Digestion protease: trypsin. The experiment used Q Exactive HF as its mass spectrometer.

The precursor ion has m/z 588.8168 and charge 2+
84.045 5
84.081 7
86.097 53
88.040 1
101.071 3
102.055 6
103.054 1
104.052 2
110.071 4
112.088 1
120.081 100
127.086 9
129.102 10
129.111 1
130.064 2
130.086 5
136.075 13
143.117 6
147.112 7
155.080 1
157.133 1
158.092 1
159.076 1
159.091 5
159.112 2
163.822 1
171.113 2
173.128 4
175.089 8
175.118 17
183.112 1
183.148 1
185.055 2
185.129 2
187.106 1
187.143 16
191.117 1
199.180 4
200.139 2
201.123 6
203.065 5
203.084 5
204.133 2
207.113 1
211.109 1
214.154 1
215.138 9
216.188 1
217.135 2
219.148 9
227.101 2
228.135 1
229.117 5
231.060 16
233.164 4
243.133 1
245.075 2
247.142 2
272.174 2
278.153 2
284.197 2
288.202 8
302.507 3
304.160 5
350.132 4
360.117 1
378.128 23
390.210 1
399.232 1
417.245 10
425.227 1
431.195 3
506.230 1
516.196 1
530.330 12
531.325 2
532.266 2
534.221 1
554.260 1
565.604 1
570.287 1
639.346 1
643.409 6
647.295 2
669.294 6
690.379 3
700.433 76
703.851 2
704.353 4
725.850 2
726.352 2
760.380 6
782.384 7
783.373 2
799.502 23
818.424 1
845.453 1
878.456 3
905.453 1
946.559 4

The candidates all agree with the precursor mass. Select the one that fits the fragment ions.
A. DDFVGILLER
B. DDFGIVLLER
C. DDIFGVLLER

A
Matched b and y ions: 13 for A, 10 for B and 8 for C.

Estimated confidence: 99%
Explained peaks: 84.05 = E-H2O immonium | 86.10 = L/I immonium | 88.04 = a1 | 102.06 = E immonium | 112.09 = R-NH3 immonium | 120.08 = F immonium | 129.11 = R immonium | 143.12 = int. GI-CO | 158.09 = y1-NH3 | 171.11 = int. GI | 175.12 = y1 | 203.07 = a2 | 215.14 = int. LE-CO | 219.15 = int. FV-CO | 231.06 = b2 | 243.13 = int. LE | 247.14 = int. FV | 284.20 = int. GIL | 304.16 = y2 | 350.13 = a3 | 360.12 = b3-H2O | 378.13 = b3 | 399.23 = y3-H2O | 417.25 = y3 | 530.33 = y4 | 534.22 = b5 | 643.41 = y5 | 647.30 = b6 | 700.43 = y6 | 760.38 = b7 | 799.50 = y7 | 946.56 = y8